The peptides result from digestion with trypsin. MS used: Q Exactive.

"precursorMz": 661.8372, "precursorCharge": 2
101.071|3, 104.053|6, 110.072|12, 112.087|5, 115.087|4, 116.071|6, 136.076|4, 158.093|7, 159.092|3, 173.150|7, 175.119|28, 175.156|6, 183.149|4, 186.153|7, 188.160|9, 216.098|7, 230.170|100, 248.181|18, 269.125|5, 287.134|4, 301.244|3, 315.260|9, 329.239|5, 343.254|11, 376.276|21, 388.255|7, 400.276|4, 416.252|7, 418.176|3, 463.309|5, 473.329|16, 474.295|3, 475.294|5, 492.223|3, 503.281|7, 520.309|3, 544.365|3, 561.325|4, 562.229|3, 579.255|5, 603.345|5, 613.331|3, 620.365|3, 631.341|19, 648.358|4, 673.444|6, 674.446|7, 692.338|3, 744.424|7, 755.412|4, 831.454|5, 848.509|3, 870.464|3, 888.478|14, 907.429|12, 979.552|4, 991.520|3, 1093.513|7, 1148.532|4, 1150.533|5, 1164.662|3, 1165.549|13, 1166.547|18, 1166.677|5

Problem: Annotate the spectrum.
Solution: {"230.170": "whole tag", "175.119": "y1", "631.341": "b3", "888.478": "b6", "907.429": "y8", "388.255": "a1", "416.252": "b1", "158.093": "y1-NH3", "744.424": "b4", "503.281": "b2", "104.053": "immonium M", "603.345": "a3", "112.087": "immonium R-NH3", "831.454": "b5", "579.255": "y5", "287.134": "y2-NH3", "562.229": "y5-NH3", "159.092": "immonium W", "492.223": "y4", "613.331": "b3-H2O", "870.464": "b6-H2O", "418.176": "y3-NH3", "692.338": "y6", "101.071": "immonium Q"}

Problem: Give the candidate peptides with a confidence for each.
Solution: [+229.1629]-WSQLSGMER (confidence 0.99)

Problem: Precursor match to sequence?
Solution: The theoretical m/z is 661.8399, which gives an error of -4.0 ppm.